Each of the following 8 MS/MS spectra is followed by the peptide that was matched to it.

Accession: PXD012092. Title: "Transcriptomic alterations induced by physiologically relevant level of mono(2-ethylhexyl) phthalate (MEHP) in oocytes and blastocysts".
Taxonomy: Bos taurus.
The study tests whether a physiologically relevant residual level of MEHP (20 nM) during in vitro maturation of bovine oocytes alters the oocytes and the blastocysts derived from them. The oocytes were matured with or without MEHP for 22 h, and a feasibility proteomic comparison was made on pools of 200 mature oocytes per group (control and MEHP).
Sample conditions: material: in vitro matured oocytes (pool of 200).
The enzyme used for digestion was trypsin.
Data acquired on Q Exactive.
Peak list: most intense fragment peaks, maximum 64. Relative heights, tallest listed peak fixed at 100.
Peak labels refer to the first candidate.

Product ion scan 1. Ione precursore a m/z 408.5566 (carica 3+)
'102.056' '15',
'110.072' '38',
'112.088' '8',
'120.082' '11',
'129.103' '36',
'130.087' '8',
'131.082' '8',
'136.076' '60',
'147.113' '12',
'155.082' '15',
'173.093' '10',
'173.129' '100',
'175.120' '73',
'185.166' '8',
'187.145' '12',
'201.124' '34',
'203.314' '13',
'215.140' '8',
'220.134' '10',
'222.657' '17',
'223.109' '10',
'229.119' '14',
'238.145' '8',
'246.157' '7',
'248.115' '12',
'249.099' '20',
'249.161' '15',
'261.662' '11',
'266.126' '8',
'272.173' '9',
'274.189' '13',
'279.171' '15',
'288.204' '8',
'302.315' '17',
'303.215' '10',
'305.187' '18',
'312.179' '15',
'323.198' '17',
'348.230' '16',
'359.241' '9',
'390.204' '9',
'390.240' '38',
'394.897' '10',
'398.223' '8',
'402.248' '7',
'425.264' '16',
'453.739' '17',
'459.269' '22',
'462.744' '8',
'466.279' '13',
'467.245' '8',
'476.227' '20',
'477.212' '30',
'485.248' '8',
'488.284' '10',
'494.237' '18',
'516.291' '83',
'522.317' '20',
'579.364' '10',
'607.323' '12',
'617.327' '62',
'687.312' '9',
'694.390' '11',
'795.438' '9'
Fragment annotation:
m/z 175.120: y1 +R
m/z 274.189: y2 +V
m/z 402.248: y3 +Q
m/z 459.269: y4 +G
m/z 516.291: y5 +G
m/z 266.126: b2 +QH
m/z 494.237: b4 +LD
m/z 607.323: b5 +I
m/z 248.115: b2-H2O
m/z 249.099: b2-NH3
m/z 476.227: b4-H2O
m/z 477.212: b4-NH3
m/z 110.072: immonium H
m/z 112.088: immonium R-NH3
Shortlist:
1. QHLDITGGQVR [0.99]
Protein's organism: Bos taurus

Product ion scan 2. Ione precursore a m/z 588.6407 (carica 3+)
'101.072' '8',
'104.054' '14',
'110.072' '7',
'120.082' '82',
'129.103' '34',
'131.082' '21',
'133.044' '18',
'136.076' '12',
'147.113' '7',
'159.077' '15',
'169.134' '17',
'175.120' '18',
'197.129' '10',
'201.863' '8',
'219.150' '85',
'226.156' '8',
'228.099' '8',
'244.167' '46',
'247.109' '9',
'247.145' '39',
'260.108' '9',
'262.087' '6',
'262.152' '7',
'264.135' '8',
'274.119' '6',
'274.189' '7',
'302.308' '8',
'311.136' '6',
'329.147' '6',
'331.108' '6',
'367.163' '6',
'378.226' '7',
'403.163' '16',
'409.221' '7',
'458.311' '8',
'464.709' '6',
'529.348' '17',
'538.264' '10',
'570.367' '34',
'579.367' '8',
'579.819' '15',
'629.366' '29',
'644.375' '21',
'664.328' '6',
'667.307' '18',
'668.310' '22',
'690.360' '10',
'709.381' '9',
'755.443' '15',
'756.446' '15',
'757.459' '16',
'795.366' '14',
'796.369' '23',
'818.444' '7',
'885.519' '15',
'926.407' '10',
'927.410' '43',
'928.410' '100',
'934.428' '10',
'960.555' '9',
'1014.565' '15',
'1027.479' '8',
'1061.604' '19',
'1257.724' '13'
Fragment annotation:
m/z 147.113: y1 +K
m/z 244.167: y2 +P
m/z 960.555: y8
m/z 1061.604: y9 +T
m/z 1257.724: y11 +PV
m/z 629.366: y11^2
m/z 709.381: y12^2 +C(cam)
m/z 159.077: b2 +AS
m/z 129.103: y1-H2O
m/z 226.156: y2-H2O
m/z 228.099: b3-H2O
m/z 329.147: b4-H2O
m/z 131.082: a2
m/z 120.082: immonium F
m/z 133.044: immonium C(cam)
Shortlist:
1. ASSTC(cam)PVTFENVKVPK [0.90]
Protein's organism: Bos taurus

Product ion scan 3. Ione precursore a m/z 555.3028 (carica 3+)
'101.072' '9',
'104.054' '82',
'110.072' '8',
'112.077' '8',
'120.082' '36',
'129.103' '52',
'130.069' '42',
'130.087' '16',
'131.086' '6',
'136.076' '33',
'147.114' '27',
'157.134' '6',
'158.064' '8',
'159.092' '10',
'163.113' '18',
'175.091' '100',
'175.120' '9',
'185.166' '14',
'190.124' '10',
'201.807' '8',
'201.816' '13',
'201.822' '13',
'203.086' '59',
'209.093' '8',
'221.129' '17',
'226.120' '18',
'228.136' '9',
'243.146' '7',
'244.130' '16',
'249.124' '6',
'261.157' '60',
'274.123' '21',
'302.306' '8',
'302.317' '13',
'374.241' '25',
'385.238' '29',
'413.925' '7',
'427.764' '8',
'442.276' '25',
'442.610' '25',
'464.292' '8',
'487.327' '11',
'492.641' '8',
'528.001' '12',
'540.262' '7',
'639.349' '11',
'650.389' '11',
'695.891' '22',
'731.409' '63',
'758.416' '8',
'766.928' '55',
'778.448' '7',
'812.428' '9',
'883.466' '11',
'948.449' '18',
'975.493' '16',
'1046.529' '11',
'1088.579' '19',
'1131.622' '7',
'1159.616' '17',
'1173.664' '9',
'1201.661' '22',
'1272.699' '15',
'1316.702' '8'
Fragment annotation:
m/z 147.114: y1 +K
m/z 261.157: y2 +N
m/z 374.241: y3 +L
m/z 487.327: y4 +L
m/z 650.389: y5 +Y
m/z 778.448: y6 +Q
m/z 639.349: y10^2
m/z 695.891: y11^2 +L
m/z 731.409: y12^2 +A
m/z 766.928: y13^2 +A
m/z 203.086: b2 +MA
m/z 274.123: b3 +A
m/z 129.103: y1-H2O
m/z 130.087: y1-NH3
m/z 243.146: y2-H2O
m/z 244.130: y2-NH3
m/z 758.416: y13-NH3^2
m/z 175.091: a2
m/z 228.136: int. VQ
m/z 101.072: immonium Q
m/z 104.054: immonium M
m/z 136.076: immonium Y
Shortlist:
1. MAALDREVQYLLNK [0.99]
Protein's organism: Bos taurus

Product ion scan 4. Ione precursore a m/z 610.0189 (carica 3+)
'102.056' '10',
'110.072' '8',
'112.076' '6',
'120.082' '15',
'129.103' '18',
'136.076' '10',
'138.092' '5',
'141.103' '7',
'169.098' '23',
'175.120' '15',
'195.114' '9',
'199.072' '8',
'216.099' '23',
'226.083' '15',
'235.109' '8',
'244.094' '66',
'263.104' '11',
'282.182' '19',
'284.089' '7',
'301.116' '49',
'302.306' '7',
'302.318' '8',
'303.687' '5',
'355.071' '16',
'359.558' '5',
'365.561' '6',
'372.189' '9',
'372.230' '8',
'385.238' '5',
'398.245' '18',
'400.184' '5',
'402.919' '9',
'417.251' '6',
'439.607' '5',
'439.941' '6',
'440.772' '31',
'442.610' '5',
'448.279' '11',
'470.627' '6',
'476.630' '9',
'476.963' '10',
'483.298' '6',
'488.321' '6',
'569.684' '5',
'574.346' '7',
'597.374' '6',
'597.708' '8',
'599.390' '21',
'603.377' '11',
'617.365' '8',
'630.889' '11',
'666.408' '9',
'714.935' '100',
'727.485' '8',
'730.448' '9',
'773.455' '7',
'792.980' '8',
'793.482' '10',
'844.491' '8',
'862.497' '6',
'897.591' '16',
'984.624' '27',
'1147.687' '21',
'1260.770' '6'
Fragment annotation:
m/z 175.120: y1 +R
m/z 599.390: y5
m/z 727.485: y6 +K
m/z 897.591: y8 +GL
m/z 984.624: y9 +S
m/z 1147.687: y10 +Y
m/z 574.346: y10^2
m/z 1260.770: y11 +L
m/z 630.889: y11^2
m/z 666.408: y12^2 +A
m/z 714.935: y13^2 +P
m/z 792.980: y15^2 +GV
m/z 244.094: b2 +NE
m/z 301.116: b3 +G
m/z 400.184: b4 +V
m/z 226.083: b2-H2O
m/z 284.089: b3-NH3
m/z 216.099: a2
m/z 372.189: a4
m/z 141.103: int. PA-CO
m/z 169.098: int. PA
m/z 282.182: int. PAL
m/z 102.056: immonium E
m/z 136.076: immonium Y
m/z 793.482: y15^2+i
Shortlist:
1. NEGVPALYSGLKPTLIR [0.99]
Protein's organism: Bos taurus

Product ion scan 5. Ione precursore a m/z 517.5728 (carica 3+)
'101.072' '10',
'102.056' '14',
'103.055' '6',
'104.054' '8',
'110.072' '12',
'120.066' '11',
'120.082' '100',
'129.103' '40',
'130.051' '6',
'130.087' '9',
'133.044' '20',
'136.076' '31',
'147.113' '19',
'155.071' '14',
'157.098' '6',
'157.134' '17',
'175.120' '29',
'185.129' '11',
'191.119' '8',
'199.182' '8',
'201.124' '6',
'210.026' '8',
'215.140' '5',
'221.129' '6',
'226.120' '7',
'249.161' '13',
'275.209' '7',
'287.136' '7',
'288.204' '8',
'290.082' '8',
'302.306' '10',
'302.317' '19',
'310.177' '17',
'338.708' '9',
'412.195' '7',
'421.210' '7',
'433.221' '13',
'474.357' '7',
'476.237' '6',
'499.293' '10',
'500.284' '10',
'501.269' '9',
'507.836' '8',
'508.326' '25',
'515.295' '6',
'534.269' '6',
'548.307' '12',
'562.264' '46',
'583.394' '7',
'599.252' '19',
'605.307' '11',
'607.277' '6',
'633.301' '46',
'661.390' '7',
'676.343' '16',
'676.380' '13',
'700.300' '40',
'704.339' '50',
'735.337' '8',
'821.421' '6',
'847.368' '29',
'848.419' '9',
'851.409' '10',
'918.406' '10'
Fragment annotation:
m/z 147.113: y1 +K
m/z 310.177: y2 +Y
m/z 599.252: y4 +C(cam)E
m/z 700.300: y5 +T
m/z 847.368: y6 +F
m/z 918.406: y7 +A
m/z 433.221: b3 +RFE
m/z 562.264: b4 +E
m/z 633.301: b5 +A
m/z 704.339: b6 +A
m/z 851.409: b7 +F
m/z 129.103: y1-H2O
m/z 130.087: y1-NH3
m/z 421.210: y3-H2O
m/z 534.269: a4
m/z 605.307: a5
m/z 676.343: a6
m/z 290.082: int. C(cam)E
m/z 102.056: immonium E
m/z 120.082: immonium F
m/z 133.044: immonium C(cam)
m/z 136.076: immonium Y
Shortlist:
1. RFEEAAFTC(cam)EYK [0.99]
Protein's organism: Bos taurus

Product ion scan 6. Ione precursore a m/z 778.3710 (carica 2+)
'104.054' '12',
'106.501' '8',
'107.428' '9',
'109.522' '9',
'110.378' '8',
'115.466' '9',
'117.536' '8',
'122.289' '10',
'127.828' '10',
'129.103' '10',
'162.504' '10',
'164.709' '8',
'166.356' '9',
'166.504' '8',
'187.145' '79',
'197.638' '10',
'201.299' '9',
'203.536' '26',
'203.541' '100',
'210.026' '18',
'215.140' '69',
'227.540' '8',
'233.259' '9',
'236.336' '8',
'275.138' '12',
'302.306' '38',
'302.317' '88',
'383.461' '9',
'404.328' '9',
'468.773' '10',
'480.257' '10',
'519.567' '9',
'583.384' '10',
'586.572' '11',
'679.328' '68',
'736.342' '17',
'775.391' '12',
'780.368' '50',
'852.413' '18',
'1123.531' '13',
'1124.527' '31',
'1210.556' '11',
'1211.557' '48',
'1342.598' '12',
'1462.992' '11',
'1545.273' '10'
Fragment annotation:
m/z 679.328: y7
m/z 780.368: y8 +T
m/z 1123.531: y12
m/z 1210.556: y13 +S
m/z 215.140: b2 +TL
m/z 129.103: y1-H2O
m/z 187.145: a2
m/z 104.054: immonium M
Shortlist:
1. TLMSGSQATPSSSSSK [0.90]
Protein's organism: Bos taurus

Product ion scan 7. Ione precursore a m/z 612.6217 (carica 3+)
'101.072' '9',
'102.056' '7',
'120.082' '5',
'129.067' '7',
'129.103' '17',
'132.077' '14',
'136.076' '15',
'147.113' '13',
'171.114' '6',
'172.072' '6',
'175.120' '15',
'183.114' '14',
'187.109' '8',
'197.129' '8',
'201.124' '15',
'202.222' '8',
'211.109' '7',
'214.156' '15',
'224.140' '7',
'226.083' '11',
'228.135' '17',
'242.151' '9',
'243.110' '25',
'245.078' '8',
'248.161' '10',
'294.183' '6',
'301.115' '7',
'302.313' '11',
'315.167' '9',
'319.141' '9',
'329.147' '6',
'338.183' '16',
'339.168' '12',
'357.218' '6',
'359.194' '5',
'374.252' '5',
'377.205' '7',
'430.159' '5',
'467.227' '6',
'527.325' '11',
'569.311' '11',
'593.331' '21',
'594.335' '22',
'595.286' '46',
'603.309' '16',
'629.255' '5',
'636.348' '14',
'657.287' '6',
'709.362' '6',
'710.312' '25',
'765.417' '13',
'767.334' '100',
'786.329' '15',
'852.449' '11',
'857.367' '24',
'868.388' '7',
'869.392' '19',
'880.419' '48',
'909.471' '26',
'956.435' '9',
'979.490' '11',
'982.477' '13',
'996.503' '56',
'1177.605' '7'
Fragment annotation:
m/z 175.120: y1 +R
m/z 338.183: y2 +Y
m/z 467.227: y3 +E
m/z 595.286: y5 +GA
m/z 710.312: y6 +D
m/z 767.334: y7 +G
m/z 880.419: y8 +L
m/z 979.490: y9 +V
m/z 657.287: b6
m/z 786.329: b7 +E
m/z 857.367: b8 +A
m/z 956.435: b9 +V
m/z 211.109: b2-H2O
m/z 339.168: b3-H2O
m/z 102.056: a1
m/z 201.124: a2
m/z 129.067: int. GA
m/z 171.114: int. AV
m/z 228.135: int. VQ
m/z 301.115: int. QGD
m/z 329.147: int. QEA
m/z 430.159: int. GDQE
m/z 101.072: immonium Q
m/z 136.076: immonium Y
Shortlist:
1. EVQGDQEAVLGDGAEYR [0.99]
Protein's organism: Bos taurus

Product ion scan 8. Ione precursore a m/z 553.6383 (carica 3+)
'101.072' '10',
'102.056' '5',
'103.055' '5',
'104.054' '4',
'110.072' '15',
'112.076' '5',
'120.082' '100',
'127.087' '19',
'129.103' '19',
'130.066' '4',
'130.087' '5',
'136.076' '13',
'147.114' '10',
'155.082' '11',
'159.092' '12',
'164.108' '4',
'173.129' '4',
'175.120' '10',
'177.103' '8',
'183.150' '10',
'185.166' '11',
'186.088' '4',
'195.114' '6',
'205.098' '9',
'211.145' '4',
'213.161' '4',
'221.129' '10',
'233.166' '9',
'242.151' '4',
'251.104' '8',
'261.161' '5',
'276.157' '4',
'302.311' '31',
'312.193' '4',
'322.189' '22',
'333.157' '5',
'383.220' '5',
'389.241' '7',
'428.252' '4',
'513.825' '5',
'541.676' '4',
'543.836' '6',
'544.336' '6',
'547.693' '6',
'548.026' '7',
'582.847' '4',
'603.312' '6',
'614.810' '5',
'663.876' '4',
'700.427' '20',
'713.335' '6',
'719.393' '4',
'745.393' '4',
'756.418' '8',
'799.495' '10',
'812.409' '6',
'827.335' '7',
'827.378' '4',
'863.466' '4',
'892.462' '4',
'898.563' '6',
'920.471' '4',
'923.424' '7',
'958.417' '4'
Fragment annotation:
m/z 147.114: y1 +K
m/z 276.157: y2 +E
m/z 389.241: y3 +L
m/z 700.427: y6 +PTI
m/z 799.495: y7 +V
m/z 898.563: y8 +V
m/z 663.876: y12^2
m/z 756.418: y14^2 +GQ
m/z 205.098: b2 +FG
m/z 333.157: b3 +Q
m/z 129.103: y1-H2O
m/z 130.087: y1-NH3
m/z 719.393: y13-NH3^2
m/z 177.103: a2
m/z 186.088: int. GQ
m/z 312.193: int. PTI
m/z 101.072: immonium Q
m/z 102.056: immonium E
m/z 110.072: immonium H
m/z 120.082: immonium F
m/z 136.076: immonium Y
Shortlist:
1. FGQYAGHVVPTILEK [0.99]
Protein's organism: Bos taurus